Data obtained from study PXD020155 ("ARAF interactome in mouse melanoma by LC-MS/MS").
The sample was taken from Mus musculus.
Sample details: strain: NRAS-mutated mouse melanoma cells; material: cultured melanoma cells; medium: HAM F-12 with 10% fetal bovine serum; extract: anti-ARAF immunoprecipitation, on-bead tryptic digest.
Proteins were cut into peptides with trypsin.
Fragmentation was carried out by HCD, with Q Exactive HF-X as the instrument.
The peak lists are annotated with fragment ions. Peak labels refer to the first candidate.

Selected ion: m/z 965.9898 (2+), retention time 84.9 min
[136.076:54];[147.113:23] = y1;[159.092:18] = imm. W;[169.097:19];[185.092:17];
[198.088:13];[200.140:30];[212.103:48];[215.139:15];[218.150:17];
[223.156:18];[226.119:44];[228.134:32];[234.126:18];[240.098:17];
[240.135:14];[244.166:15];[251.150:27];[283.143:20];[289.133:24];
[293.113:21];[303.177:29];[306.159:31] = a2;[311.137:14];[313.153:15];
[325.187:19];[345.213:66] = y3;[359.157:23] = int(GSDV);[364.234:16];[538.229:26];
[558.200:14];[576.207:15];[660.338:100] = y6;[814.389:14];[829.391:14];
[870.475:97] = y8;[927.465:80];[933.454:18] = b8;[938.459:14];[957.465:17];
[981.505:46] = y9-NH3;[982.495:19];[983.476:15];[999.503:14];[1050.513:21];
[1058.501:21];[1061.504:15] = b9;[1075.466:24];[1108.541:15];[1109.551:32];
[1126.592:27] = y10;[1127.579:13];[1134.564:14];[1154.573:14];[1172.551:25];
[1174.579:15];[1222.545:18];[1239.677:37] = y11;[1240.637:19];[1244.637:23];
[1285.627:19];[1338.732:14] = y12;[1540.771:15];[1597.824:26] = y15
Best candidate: WFGSDVLQQPLPSMPTK (secure)
PTMs: none; Formula: C89H135N21O25S; Share of listed intensity explained: 33%; Backbone bonds with an ion: 9 of 16; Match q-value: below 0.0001; Protein match: Eukaryotic translation initiation factor 4E transporter (Eif4enif1, Q9EST3); Location: 956-972; Organism: Mus musculus; Order not shown by the fragments: W1-F2, G3-D5, P10-L11, P12-M14, P15-T16